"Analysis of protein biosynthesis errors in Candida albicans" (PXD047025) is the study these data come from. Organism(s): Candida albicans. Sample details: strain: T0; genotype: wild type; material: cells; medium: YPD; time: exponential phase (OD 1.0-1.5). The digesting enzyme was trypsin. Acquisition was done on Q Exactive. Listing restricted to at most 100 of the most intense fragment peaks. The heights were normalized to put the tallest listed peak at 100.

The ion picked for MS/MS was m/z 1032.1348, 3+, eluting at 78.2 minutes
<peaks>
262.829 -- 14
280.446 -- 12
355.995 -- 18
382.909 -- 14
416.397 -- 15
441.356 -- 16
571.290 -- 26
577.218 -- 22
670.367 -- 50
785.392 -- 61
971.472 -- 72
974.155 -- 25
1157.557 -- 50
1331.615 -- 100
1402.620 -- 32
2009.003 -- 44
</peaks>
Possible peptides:
* GLTSTSESEMSHFNALASSWWDVNGPQR, probability 60%
Neutral mass: 3093.383 Da
Fragment matches: y5 = 571.290; y6 = 670.367; y7 = 785.392; y8 = 971.472; y9 = 1157.557; y11 = 1331.615